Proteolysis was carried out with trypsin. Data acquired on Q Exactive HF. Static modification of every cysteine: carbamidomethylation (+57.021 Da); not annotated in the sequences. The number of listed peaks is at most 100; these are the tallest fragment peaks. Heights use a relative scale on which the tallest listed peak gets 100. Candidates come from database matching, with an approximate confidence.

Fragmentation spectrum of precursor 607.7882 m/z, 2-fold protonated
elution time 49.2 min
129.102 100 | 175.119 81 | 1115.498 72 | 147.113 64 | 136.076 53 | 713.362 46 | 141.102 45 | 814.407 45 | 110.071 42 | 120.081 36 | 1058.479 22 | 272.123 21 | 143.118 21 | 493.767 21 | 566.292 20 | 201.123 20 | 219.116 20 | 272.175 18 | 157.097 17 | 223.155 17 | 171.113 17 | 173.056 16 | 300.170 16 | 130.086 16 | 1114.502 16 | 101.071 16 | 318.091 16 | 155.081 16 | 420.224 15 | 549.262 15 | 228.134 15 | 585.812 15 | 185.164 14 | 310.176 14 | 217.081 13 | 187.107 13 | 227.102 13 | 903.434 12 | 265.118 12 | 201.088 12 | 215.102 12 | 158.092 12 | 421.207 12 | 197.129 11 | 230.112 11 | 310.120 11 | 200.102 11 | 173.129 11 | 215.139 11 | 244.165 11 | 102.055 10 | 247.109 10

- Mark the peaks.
  147.113 = y1, 310.176 = y2, 566.292 = y4, 713.362 = y5, 814.407 = y6, 1058.479 = y8, 1115.498 = y9, 157.097 = b2, 272.123 = b3, 130.086 = y1-NH3, 420.224 = y3-H2O, 421.207 = y3-NH3, 549.262 = y4-NH3, 129.102 = a2, 173.056 = int GN(deam), 101.071 = Imm-Q, 102.055 = Imm-E, 120.081 = Imm-F, 136.076 = Imm-Y

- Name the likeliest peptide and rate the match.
    VGN(deam)ETFQQYK	0.99

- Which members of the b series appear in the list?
  b2 and b3.

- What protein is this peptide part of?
  Frizzled-4 (Fzd4, A0A2B4SXW0), residues 306 to 315.

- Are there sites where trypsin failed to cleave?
  Count: 0.

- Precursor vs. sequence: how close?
  Theoretical m/z = 607.7880, thus error = +0.3 ppm.